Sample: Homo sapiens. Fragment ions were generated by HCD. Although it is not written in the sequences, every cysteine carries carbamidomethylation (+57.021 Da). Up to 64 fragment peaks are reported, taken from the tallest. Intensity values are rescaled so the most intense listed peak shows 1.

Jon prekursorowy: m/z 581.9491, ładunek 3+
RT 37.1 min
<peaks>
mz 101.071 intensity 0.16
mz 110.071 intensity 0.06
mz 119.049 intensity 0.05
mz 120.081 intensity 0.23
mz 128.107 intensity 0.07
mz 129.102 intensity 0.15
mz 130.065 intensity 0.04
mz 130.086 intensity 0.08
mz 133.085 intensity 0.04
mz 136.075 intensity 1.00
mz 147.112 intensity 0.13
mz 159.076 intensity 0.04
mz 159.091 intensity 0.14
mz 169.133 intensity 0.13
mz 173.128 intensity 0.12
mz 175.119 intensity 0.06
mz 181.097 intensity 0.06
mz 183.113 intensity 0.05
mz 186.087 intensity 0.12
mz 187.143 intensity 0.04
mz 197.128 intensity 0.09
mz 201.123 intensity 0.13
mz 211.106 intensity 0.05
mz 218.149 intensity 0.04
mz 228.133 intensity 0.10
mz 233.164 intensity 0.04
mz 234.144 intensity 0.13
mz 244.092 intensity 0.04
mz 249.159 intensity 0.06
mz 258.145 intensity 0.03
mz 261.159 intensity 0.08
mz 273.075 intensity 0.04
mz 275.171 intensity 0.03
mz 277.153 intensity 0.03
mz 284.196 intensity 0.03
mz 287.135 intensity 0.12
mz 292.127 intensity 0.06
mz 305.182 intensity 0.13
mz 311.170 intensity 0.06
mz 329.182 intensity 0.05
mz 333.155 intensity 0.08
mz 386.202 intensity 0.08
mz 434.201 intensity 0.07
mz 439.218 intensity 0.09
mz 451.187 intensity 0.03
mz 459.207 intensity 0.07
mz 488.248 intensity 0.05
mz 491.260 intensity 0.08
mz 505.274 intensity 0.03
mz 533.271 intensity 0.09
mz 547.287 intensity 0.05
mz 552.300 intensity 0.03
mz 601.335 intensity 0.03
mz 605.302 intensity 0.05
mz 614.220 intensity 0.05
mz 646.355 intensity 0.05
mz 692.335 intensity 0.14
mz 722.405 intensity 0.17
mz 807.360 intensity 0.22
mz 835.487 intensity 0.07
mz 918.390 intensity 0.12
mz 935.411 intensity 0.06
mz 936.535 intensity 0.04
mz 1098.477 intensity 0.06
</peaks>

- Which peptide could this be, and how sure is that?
  VTGQFLYQDSNWASK, very high, 99%

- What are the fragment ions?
  147.112 y1, 234.144 y2, 305.182 y3, 491.260 y4, 605.302 y5, 692.335 y6, 807.360 y7, 935.411 y8, 1098.477 y9, 201.123 b2, 258.145 b3, 386.202 b4, 533.271 b5, 646.355 b6, 129.102 y1-H2O, 130.086 y1-NH3, 918.390 y8-NH3, 459.207 y8-H2O++, 183.113 b2-H2O, 173.128 a2, 505.274 a5, 159.076 TG internal, 186.087 GQ internal, 233.164 FL-CO internal, 244.092 QD internal, 249.159 LY-CO internal, 261.159 FL internal, 277.153 LY internal, 287.135 TGQ internal, 292.127 YQ internal, 333.155 GQF internal, 434.201 TGQF internal, 101.071 Q immonium, 120.081 F immonium, 136.075 Y immonium, 159.091 W immonium
Probable second peptide in the scan: LNTIGLIYEK, charge 2, m/z 582.34; its peaks: 228.133 b2, 329.182 b3, 439.218 y3, 552.300 y4, 722.405 y6, 835.487 y7, 936.535 y8